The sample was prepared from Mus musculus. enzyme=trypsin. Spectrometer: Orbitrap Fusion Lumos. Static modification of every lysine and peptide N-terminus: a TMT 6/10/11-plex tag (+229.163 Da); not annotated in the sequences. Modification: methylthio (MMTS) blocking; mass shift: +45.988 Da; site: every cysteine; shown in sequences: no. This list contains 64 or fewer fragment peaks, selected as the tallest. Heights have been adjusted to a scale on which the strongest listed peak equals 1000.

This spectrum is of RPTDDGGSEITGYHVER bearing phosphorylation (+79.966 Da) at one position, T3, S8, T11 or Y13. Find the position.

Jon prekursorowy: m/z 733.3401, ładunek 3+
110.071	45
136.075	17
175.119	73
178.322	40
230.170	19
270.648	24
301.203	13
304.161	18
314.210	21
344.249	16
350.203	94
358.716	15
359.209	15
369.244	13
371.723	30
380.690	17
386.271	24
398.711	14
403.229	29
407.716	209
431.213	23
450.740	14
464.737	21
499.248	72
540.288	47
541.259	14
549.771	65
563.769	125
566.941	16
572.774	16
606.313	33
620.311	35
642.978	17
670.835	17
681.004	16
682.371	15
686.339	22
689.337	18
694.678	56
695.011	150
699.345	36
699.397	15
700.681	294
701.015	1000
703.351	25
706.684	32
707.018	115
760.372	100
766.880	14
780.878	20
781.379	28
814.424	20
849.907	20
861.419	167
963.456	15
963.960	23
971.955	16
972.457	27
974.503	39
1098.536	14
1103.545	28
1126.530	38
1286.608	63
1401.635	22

The location is S8: RPTDDGGS(ph)EITGYHVER. Supporting ion data: y7 at 861.419, y8 at 974.503 and y9 at 1103.545. Fit: S8, not T11. S8 accounts for b4++ at 350.203, b5++ at 407.716 and b7++ at 464.737, which T3 cannot do. Modification at S8 explains y6 at 760.372, y7 at 861.419 and y8 at 974.503; modification at Y13 does not.

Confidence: firm, 99%
Ions assigned:
- 110.07: imm. H
- 136.08: imm. Y
- 175.12: y1
- 230.17: whole tag
- 270.65: y4++
- 304.16: y2
- 350.20: b4++
- 380.69: y6++
- 386.27: b1
- 398.71: b5-H2O++
- 403.23: y3
- 407.72: b5++
- 431.21: y7++
- 464.74: b7++
- 499.25: b8-H3PO4++
- 540.29: y4
- 563.77: b9-H3PO4++
- 620.31: b10-H3PO4++
- 670.84: b11-H3PO4++
- 682.37: b4-NH3
- 699.35: b12-H3PO4++
- 699.40: b4
- 700.68: p-H3PO4+++
- 703.35: y5
- 760.37: y6
- 780.88: b13-H3PO4++
- 781.38: b13-H3PO4++ 13C
- 814.42: b5
- 861.42: y7
- 963.46: b16-H3PO4++
- 963.96: b16-H3PO4++ 13C
- 974.50: y8
- 1103.55: y9
- 1126.53: b9-H3PO4
- 1286.61: y12-H3PO4
- 1401.64: y13-H3PO4